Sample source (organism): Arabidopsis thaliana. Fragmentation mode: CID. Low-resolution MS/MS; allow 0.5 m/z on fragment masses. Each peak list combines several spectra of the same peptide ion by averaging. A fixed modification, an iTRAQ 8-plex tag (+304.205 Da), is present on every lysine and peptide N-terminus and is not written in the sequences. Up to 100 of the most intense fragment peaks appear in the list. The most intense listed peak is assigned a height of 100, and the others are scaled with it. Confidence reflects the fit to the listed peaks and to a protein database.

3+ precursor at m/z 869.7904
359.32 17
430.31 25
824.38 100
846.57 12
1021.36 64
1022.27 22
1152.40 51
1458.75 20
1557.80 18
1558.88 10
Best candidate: FDLTTSTSGDEVILHTGVAPSR
Match confidence: fairly high, 90%
Lower-ranked matches: -
PTMs: only the fixed ones; Theoretical neutral mass: 2606.3495 Da; Explained intensity: 75%; Cleavages seen: 6 of 21; Protein match: Fasciclin-like arabinogalactan protein 8 (FLA8, O22126)
Peak identities: 359.32 = y3, 430.31 = y4, 824.38 = y8, 1021.36 = y20 2+, 1458.75 = b11, 1557.80 = b12, 1558.88 = b12 isotope